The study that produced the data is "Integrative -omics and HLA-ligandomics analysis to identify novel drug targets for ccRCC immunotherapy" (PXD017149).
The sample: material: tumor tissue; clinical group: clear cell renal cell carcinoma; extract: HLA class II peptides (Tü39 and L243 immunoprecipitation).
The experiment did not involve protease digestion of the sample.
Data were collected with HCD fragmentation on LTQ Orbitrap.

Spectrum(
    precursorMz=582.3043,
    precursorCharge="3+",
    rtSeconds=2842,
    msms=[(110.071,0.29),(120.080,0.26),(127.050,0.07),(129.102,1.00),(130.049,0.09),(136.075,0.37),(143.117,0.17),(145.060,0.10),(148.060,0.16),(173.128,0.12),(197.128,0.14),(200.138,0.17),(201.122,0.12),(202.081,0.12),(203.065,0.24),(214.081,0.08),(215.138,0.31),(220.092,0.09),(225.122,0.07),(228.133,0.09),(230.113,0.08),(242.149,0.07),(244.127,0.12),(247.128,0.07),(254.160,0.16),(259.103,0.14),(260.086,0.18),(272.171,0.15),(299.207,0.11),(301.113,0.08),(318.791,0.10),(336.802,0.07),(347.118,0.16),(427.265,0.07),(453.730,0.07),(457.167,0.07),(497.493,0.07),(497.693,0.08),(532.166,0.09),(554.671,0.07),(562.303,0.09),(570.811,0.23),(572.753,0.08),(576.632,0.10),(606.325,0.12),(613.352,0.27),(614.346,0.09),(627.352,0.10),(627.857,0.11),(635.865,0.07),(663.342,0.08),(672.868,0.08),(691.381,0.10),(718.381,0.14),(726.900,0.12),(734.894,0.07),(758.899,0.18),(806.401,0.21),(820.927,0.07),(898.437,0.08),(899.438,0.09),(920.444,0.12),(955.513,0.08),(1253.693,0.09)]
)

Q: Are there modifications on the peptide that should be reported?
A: No, there is none to report.

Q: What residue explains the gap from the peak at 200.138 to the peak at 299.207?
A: For a gap of 99.069, the match is valine (V), with residue mass 99.068.

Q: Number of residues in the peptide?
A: A total of 16 residues.

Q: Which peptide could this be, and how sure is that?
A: AKVQWKVDNALQSGNS (near certain)

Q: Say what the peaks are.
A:
200.138 b2+
202.081 y2-H2O+
203.065 y2-NH3+
220.092 y2+
259.103 y3-H2O+
260.086 y3-NH3+
299.207 b3+
301.113 int DNA
347.118 y4-NH3+
427.265 b4+
562.303 b10-NH3++
570.811 b10++
576.632 precursor-NH3+++
627.352 b11++
627.857 b11++ M+1
691.381 b12++
734.894 b13++
1253.693 b11+

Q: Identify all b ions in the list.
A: b2, b3, b4, b10, b11, b12 and b13.

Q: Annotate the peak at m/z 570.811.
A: m/z 570.811 = b10++; the first 10 residues (AKVQWKVDNA), charge 2+.

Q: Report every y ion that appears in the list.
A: y2.